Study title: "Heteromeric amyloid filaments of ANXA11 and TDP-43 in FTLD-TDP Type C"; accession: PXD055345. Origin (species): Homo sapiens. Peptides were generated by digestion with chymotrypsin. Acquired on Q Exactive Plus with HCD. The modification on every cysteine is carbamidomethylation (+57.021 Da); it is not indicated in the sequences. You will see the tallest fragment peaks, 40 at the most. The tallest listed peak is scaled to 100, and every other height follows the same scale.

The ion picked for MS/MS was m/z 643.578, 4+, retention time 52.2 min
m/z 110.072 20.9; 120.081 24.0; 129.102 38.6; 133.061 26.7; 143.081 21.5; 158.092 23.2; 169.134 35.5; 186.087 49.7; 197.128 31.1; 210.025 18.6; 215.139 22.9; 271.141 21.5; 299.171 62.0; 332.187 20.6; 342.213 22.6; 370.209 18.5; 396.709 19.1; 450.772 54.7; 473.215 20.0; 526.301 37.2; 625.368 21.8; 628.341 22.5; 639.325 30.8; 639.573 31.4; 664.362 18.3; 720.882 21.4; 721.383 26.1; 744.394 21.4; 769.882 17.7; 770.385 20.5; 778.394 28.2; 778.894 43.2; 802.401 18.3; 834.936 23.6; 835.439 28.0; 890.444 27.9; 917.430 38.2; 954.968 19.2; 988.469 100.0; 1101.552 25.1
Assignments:
  450.772 y7(2+)
  639.573 parent-NH3(4+) isotope
  639.325 parent-NH3(4+)
  890.444 y14(2+)
  342.213 y3-NH3
  744.394 y12(2+)
  110.072 Imm-H
  332.187 b5(2+)
  954.968 y15(2+)
  396.709 b6(2+)
Best hit: QRQLHEYETELEDERKQRAL (fairly confident, 90%)
PTMs: none
Formula: C108H175N35O38
Share of listed intensity explained: 23%
Bond coverage: 4 of 19
Protein: Myosin-11 (MYH11, P35749)
Position in protein: 1595-1614
Organism: Homo sapiens
Residues the ladder does not order: Q1-H5, Y7-E8, T9-D13, E14-L20